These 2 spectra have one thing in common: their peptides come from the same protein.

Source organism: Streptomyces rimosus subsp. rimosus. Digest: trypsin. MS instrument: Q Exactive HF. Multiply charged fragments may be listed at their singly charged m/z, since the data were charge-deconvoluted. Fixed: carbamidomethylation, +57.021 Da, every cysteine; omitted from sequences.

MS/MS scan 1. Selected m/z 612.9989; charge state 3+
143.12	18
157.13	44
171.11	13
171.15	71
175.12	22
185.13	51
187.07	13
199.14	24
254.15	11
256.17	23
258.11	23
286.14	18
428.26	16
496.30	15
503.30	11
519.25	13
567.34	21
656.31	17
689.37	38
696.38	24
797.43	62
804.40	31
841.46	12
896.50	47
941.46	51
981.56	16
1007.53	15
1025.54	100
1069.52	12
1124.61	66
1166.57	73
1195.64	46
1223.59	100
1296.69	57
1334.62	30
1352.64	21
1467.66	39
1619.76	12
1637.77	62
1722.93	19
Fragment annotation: 175.12: y1, 496.30: y4, 567.34: y5, 696.38: y6, 797.43: y7, 896.50: y8, 1025.54: y9, 1124.61: y10, 1195.64: y11, 1296.69: y12, 185.13: b2, 256.17: b3, 1007.53: y9-H2O, 689.37: y13-H2O++, 157.13: a2, 143.12: internal AV-CO, 171.11: internal AV, 187.07: internal GE, 258.11: internal AGE, 286.14: internal GEV
Sequence: IAAGEVTAVEVTEAHLAR (very high, 99%)

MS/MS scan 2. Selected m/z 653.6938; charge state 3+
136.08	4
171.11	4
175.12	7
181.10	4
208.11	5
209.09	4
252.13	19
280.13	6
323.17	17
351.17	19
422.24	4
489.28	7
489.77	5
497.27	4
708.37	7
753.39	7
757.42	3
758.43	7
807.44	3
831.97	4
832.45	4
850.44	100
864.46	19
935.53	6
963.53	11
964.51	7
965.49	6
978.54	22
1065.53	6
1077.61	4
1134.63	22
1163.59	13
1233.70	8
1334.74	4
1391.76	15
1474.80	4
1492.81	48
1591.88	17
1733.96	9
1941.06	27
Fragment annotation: 175.12: y1, 489.28: y5, 753.39: y7, 850.44: y8, 978.54: y9, 489.77: y9++, 1077.61: y10, 1134.63: y11, 1233.70: y12, 1334.74: y13, 1391.76: y14, 1492.81: y15, 1591.88: y16, 831.97: y17++, 1733.96: y18, 1474.80: y15-H2O, 208.11: b2-H2O, 209.09: b2-NH3, 280.13: b3-NH3, 351.17: b4-NH3, 708.37: b8-H2O, 807.44: b9-H2O, 864.46: b10-H2O, 963.53: b11-H2O, 964.51: b11-NH3, 171.11: internal AV, 497.27: internal PAAVTG, 136.08: Imm-Y
Sequence: QPAAVTGTVGVKPTYGAVSR (very high, 99%)

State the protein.
Glutamyl-tRNA(Gln) amidotransferase subunit A (gatA1, A0ABY3YZT0).

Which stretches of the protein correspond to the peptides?
IAAGEVTAVEVTEAHLAR (16-33), QPAAVTGTVGVKPTYGAVSR (182-201).

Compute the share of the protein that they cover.
Coverage: 38 of 497 residues, 8%.